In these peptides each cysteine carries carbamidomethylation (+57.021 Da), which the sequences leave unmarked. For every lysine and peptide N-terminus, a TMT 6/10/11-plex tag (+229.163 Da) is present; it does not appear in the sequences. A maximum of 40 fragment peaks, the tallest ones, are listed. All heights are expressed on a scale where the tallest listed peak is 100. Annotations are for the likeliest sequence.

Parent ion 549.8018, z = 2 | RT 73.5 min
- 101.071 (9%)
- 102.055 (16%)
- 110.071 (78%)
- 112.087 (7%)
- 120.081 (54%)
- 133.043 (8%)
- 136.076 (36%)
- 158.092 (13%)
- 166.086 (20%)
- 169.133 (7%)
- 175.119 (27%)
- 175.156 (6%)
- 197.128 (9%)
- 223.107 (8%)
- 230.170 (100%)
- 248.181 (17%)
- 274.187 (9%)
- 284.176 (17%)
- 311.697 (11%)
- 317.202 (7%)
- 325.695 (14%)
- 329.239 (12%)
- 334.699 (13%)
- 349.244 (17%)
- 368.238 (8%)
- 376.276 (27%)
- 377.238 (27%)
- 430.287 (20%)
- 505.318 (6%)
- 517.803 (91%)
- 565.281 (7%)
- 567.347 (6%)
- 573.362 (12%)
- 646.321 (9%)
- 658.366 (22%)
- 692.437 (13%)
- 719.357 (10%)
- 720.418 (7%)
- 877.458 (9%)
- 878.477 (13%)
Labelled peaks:
intact tag 230.170
prec-CH4SO²⁺ 517.803
imm(F) 120.081
b(1) 377.238
y(1) 175.119
y(6)-CH4SO 658.366
a(1) 349.244
y(1)-NH3 158.092
a(4) 692.437
b(3) 573.362
imm(R-NH3) 112.087
b(4) 720.418
Top candidate: FPVFM[+15.9949]GR (95%)
PTMs: oxidation on M5
Calculated mass: 1097.5895 Da
Explained intensity: 49%
Source protein: Serpin family G member 1 (SERPING1, A0A8P0NZC4)
Protein positions: 616-622

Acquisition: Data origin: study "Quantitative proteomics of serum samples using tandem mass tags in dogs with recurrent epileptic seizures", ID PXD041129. The sample was obtained from Canis lupus. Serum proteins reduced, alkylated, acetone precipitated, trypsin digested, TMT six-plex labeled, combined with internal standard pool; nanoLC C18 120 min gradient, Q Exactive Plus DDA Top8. The sample: material: serum. Digest: trypsin.